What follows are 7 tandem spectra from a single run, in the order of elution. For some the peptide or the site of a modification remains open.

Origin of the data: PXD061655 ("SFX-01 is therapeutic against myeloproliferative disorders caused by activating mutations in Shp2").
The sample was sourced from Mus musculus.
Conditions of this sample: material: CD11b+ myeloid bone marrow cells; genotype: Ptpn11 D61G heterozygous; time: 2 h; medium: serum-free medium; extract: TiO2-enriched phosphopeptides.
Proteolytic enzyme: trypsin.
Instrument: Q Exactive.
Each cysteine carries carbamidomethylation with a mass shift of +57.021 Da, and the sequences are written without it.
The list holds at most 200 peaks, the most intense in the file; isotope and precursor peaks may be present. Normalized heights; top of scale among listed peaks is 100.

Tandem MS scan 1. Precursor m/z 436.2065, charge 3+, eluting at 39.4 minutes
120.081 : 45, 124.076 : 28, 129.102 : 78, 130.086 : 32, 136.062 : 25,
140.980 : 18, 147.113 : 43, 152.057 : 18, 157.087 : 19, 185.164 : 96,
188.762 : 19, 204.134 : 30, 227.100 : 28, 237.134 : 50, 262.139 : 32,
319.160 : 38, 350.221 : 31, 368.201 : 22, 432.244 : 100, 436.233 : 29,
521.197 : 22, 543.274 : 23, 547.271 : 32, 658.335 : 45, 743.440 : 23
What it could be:
  VHISGS(ph)VDGLDK (moderate)
  VHIS(ph)GSVDGLDK (very weak)
The fragments leave the site open.
Peaks accounted for, assuming the first: 129.10 -> y(1)-18, 130.09 -> y(1)-17, 147.11 -> y(1), 237.13 -> b(2), 262.14 -> y(2), 350.22 -> b(3), 432.24 -> y(4), 547.27 -> y(5)

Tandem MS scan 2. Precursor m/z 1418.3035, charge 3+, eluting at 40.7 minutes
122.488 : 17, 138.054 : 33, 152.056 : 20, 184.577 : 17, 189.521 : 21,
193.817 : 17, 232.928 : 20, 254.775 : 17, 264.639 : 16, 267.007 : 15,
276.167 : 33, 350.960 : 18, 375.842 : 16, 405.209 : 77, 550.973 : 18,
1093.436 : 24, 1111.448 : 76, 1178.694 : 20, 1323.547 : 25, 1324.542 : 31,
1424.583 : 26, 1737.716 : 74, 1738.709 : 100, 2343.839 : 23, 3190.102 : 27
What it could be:
  KPS(ph)ELNGEASKSQEMVHLVNKEPSETPDQCMTADETR (very weak)
  KPSELNGEASKS(ph)QEMVHLVNKEPSETPDQCMTADETR (very weak)
  KPSELNGEAS(ph)KSQEMVHLVNKEPSETPDQCMTADETR (very weak)
The fragments leave the site open.
Peaks accounted for, assuming the first: 276.17 -> y(2), 405.21 -> y(3), 1093.44 -> b(10), 1111.45 -> y(9), 1323.55 -> y(11), 1324.54 -> y(11) 13C, 1424.58 -> y(12), 1737.72 -> y(15), 1738.71 -> y(15) 13C

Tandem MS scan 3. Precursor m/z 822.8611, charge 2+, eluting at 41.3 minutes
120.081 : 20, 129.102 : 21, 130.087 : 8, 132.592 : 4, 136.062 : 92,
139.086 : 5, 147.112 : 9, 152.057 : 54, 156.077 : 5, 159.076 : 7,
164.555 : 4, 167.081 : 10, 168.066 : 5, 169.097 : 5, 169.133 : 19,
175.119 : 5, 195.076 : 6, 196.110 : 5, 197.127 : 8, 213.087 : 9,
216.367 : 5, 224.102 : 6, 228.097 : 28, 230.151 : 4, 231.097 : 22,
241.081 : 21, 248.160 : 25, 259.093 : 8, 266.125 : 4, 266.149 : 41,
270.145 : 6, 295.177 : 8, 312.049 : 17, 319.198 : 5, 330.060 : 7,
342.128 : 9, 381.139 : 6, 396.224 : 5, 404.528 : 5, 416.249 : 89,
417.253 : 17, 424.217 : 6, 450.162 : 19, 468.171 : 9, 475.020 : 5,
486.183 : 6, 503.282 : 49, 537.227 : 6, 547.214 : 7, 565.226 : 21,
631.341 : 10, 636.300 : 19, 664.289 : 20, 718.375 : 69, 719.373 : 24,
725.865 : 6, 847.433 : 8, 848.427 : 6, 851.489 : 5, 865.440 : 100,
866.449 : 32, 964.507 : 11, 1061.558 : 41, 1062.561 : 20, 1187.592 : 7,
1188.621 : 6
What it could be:
  EETGS(ph)PVFSQSPATK (strong)
  EET(ph)GSPVFSQSPATK (very weak)
The fragments leave the site open.
Peaks accounted for, assuming the first: 120.08 -> immonium F, 129.10 -> y(1)-18, 130.09 -> y(1)-17, 147.11 -> y(1), 159.08 -> int TG, 169.10 -> int PA, 169.13 -> int PV-28, 197.13 -> int PV, 230.15 -> y(2)-18, 231.10 -> a(2), 241.08 -> b(2)-18, 248.16 -> y(2), 259.09 -> b(2), 270.15 -> int PAT, 319.20 -> y(3), 342.13 -> b(3)-18, 416.25 -> y(4), 417.25 -> y(4) 13C, 424.22 -> y(8)-18(2+), 486.18 -> b(5)-98, 503.28 -> y(5), 631.34 -> y(6), 718.38 -> y(7), 719.37 -> y(7) 13C, 847.43 -> y(8)-18, 865.44 -> y(8), 866.45 -> y(8) 13C, 964.51 -> y(9), 1061.56 -> y(10), 1062.56 -> y(10) 13C

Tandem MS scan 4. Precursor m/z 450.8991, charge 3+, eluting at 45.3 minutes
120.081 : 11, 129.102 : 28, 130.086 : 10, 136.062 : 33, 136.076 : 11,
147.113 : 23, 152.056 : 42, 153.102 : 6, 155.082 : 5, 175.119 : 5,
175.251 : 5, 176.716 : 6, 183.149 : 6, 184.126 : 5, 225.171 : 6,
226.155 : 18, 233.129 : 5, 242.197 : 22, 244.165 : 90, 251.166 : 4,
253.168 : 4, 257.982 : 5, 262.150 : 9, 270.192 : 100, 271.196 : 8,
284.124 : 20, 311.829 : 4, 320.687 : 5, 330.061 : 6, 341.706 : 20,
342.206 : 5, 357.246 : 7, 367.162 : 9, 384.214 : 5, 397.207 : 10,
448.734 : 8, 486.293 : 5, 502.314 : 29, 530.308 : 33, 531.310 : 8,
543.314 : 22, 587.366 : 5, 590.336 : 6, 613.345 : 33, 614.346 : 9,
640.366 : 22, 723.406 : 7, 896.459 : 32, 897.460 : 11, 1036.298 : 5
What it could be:
  RIPYT(ph)PGEIPK (very strong)
Peaks accounted for: 129.10 -> y(1)-18, 130.09 -> y(1)-17, 136.08 -> immonium Y, 147.11 -> y(1), 155.08 -> int PG, 175.12 -> b(3)-18(2+), 184.13 -> b(3)(2+), 226.16 -> y(2)-18, 242.20 -> a(2), 244.17 -> y(2), 253.17 -> b(2)-17, 270.19 -> b(2), 271.20 -> b(2) 13C, 284.12 -> int PGE, 320.69 -> y(6)(2+), 357.25 -> y(3), 384.21 -> b(7)-98(2+), 397.21 -> int PGEI, 448.73 -> b(8)-98(2+), 486.29 -> y(4), 502.31 -> a(4), 530.31 -> b(4), 531.31 -> b(4) 13C, 543.31 -> y(5), 613.35 -> b(5)-98, 614.35 -> b(5)-98 13C, 640.37 -> y(6), 723.41 -> y(7)-98, 896.46 -> b(8)-98, 897.46 -> b(8)-98 13C

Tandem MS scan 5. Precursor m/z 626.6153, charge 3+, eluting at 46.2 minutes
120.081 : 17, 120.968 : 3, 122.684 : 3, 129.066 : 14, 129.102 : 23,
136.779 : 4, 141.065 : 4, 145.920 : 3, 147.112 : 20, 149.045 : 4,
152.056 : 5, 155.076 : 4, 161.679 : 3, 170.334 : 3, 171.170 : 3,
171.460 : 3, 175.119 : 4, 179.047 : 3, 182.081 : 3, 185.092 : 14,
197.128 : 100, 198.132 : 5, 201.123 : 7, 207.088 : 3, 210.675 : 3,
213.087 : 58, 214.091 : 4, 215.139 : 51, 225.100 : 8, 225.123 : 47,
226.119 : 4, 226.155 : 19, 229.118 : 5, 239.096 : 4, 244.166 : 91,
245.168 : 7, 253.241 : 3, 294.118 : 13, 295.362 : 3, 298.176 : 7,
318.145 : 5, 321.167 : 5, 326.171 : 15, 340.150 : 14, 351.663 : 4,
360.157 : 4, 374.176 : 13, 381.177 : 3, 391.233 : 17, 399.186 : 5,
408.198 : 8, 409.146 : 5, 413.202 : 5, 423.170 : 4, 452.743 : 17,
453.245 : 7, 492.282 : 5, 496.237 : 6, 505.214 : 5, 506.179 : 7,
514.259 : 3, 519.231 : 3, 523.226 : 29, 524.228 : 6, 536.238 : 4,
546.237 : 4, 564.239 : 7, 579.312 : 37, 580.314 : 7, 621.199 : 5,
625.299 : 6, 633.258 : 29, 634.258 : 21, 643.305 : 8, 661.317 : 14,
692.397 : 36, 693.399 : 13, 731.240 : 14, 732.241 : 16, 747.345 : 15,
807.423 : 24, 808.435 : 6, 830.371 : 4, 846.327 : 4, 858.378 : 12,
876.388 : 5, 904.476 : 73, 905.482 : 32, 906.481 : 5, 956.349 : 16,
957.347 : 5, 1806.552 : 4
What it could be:
  ELDSHS(ph)PQPDISTFPK (strong)
  ELDS(ph)HSPQPDISTFPK (very weak)
The fragments leave the site open.
Peaks accounted for, assuming the first: 120.08 -> immonium F, 129.10 -> y(1)-18, 147.11 -> y(1), 185.09 -> int PD-28, 201.12 -> int IS, 207.09 -> int SH-18, 213.09 -> int PD, 214.09 -> int PD 13C, 215.14 -> a(2), 225.10 -> int SH, 225.12 -> b(2)-18, 226.12 -> int PQ, 226.16 -> y(2)-18, 229.12 -> int LD, 244.17 -> y(2), 245.17 -> y(2) 13C, 326.17 -> int PDI, 340.15 -> b(3)-18, 391.23 -> y(3), 413.20 -> int PDIS, 452.74 -> y(8)(2+), 453.25 -> y(8)(2+) 13C, 492.28 -> y(4), 564.24 -> b(5)-18, 579.31 -> y(5), 580.31 -> y(5) 13C, 661.32 -> int PDISTF, 692.40 -> y(6), 693.40 -> y(6) 13C, 731.24 -> b(6)-18, 807.42 -> y(7), 876.39 -> b(8)-98, 904.48 -> y(8), 905.48 -> y(8) 13C, 906.48 -> y(8) 13C2, 956.35 -> b(8)-18, 957.35 -> b(8)-18 13C

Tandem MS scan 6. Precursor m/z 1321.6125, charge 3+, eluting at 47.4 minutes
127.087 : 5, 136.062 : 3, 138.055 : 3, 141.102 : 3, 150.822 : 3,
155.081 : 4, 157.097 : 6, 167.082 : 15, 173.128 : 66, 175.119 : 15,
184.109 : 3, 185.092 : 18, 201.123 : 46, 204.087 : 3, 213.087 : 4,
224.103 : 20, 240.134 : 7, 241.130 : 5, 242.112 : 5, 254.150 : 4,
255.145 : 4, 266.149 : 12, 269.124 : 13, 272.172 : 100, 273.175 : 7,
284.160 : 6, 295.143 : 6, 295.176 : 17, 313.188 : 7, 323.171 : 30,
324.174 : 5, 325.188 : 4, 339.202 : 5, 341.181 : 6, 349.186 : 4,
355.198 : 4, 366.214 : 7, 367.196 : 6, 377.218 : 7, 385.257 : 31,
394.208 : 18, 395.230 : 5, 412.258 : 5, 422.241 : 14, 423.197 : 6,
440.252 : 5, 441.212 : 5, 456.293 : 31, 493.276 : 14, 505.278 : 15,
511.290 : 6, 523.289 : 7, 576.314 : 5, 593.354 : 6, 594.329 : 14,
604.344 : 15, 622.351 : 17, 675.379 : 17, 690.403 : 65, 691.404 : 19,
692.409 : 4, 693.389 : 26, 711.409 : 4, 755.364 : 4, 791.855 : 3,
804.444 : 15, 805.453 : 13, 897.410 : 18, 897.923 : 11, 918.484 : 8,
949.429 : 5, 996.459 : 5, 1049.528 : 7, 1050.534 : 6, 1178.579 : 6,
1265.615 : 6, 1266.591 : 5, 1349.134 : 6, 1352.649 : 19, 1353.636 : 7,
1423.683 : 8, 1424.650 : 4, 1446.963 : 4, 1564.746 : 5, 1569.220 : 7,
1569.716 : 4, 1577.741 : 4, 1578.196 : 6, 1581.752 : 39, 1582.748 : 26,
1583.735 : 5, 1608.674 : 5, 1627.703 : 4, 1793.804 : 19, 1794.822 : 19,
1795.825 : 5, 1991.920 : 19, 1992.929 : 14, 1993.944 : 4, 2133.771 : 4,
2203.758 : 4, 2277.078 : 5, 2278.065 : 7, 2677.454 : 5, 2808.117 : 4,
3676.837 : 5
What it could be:
  TVVGPSVAPGNTAPS(ph)PSSPTSPTPDGTASSEMNNPHAIPR (weak)
  TVVGPSVAPGNTAPSPSS(ph)PTSPTPDGTASSEMNNPHAIPR (very weak)
  TVVGPSVAPGNTAPSPSSPTS(ph)PTPDGTASSEMNNPHAIPR (very weak)
  TVVGPSVAPGNTAPSPS(ph)SPTSPTPDGTASSEMNNPHAIPR (very weak)
The fragments leave the site open.
Peaks accounted for, assuming the first: 127.09 -> int GP-28, 155.08 -> int GP, 157.10 -> int VG, 167.08 -> int PS-18, 173.13 -> a(2), 175.12 -> y(1), 185.09 -> int PS, 201.12 -> b(2), 213.09 -> int PD, 224.10 -> int GPS-18, 242.11 -> int GPS, 254.15 -> int VGP, 255.15 -> y(2)-17, 266.15 -> int PSV-18, 269.12 -> int PGN, 272.17 -> y(2), 273.18 -> y(2) 13C, 284.16 -> int PSV, 325.19 -> int VAPG, 339.20 -> b(4)-18, 341.18 -> int VGPS, 355.20 -> int PSVA, 385.26 -> y(3), 394.21 -> y(7)-17(2+), 441.21 -> int PGNTA, 456.29 -> y(4), 523.29 -> b(6)-18, 576.31 -> y(5)-17, 593.35 -> y(5), 622.35 -> b(7)-18, 690.40 -> y(6), 691.40 -> y(6) 13C, 692.41 -> y(6) 13C2, 693.39 -> b(8)-18, 711.41 -> b(8), 804.44 -> y(7), 805.45 -> y(7) 13C, 897.41 -> y(17)(2+), 918.48 -> y(8), 996.46 -> y(19)(2+), 1049.53 -> y(9), 1050.53 -> y(9) 13C, 1178.58 -> y(10), 1265.62 -> y(11), 1352.65 -> y(12), 1423.68 -> y(13), 1564.75 -> y(15)-17, 1577.74 -> y(32)-98(2+), 1578.20 -> y(31)(2+), 1581.75 -> y(15), 1582.75 -> y(15) 13C, 1793.80 -> y(17), 1794.82 -> y(17) 13C, 1795.83 -> y(17) 13C2, 1991.92 -> y(19), 1992.93 -> y(19) 13C, 1993.94 -> y(19) 13C2, 2277.08 -> y(22), 2278.07 -> y(22) 13C

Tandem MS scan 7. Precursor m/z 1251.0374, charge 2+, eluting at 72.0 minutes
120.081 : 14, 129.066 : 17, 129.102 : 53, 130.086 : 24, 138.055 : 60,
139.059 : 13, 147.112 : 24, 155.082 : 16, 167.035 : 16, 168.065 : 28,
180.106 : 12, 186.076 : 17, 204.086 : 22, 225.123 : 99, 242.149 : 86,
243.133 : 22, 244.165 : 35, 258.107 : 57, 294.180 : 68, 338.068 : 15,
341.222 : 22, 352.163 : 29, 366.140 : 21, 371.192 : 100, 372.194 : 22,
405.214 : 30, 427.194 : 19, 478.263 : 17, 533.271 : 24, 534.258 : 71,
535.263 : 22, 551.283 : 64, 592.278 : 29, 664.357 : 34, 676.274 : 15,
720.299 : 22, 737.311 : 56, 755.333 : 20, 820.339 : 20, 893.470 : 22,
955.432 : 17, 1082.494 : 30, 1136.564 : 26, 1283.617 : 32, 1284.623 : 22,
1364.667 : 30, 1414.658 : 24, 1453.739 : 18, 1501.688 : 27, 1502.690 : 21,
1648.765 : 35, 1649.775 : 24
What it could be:
  AGAEGS(ph)SNVFSMFDQTQIQEFK (weak)
  AGAEGSS(ph)NVFSMFDQTQIQEFK (weak)
The fragments leave the site open.
Peaks accounted for, assuming the first: 120.08 -> immonium F, 129.07 -> b(2), 129.10 -> y(1)-18, 130.09 -> y(1)-17, 147.11 -> y(1), 258.11 -> int GAE, 294.18 -> y(2), 371.19 -> int IQE, 372.19 -> int IQE 13C, 405.21 -> y(3)-18, 533.27 -> y(4)-18, 534.26 -> y(4)-17, 535.26 -> y(4)-17 13C, 551.28 -> y(4), 664.36 -> y(5), 755.33 -> b(9)-98, 893.47 -> y(7), 1136.56 -> y(9), 1283.62 -> y(10), 1284.62 -> y(10) 13C, 1414.66 -> y(11), 1501.69 -> y(12), 1502.69 -> y(12) 13C, 1648.77 -> y(13), 1649.78 -> y(13) 13C